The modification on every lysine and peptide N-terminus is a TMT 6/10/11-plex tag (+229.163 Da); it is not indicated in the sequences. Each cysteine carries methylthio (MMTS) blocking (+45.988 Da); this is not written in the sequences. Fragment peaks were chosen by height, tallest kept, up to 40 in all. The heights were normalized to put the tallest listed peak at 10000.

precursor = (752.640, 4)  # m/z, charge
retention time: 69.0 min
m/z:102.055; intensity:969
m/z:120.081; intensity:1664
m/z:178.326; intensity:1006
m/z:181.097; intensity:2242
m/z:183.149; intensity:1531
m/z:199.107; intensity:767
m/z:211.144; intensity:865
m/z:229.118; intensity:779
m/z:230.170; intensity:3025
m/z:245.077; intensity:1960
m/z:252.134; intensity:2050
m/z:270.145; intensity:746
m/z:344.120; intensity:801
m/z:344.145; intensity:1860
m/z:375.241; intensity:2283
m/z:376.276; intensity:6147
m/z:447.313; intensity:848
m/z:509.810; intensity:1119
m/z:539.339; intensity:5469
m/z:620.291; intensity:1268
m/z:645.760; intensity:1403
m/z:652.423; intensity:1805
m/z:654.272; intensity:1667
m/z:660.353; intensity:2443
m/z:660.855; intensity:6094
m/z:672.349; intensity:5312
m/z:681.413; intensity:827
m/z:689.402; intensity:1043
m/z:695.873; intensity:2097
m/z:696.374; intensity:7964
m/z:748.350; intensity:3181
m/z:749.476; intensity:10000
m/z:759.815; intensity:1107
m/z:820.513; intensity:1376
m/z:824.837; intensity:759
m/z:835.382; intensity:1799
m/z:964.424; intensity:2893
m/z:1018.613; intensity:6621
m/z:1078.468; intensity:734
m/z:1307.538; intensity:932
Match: M(+15.99)ENQSENNDIDEVIIPTAPLYK
Reliability: 0.99
Mods: oxidation on M1
Theoretical neutral mass: 3006.5262 Da
Share of listed intensity explained: 65%
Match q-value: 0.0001
Protein: Tumor susceptibility gene 101 protein (Tsg101, Q61187)
Location: 306-327
Measured neutral mass: 3006.531 Da
Peak assignments: y1 +K at 376.276, y2 +Y at 539.339, y3 +L at 652.423, y4 +P at 749.476, y4++ at 375.241, y5 +A at 820.513, y7 +PT at 1018.613, y7++ at 509.810, b3 +M(+15.99)EN at 620.291, b4 +Q at 748.350, b5 +S at 835.382, b6 +E at 964.424, b7 +N at 1078.468, b9 +ND at 1307.538, internal PT-H2O at 181.097, internal IP-CO at 183.149, internal PT at 199.107, internal IP at 211.144, internal DI at 229.118, internal DE at 245.077, internal PTA-H2O at 252.134, internal PTA at 270.145, internal NND at 344.120, internal DID at 344.145, immonium E at 102.055, cleaved tag at 230.170

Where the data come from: Biological source: Mus musculus. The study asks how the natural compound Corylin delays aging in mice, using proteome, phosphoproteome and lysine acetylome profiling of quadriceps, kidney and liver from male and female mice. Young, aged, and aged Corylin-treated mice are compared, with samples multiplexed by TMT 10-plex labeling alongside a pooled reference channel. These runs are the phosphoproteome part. The sample: strain: C57BL/6J; material: quadriceps muscle; extract: TiO2 phosphopeptide enrichment (acetyl-lysine flow-through); sex: male; mixed groups: young, aged, aged + Corylin, pooled reference. The peptides come from proteins digested with trypsin. Data acquired on Orbitrap Fusion Lumos.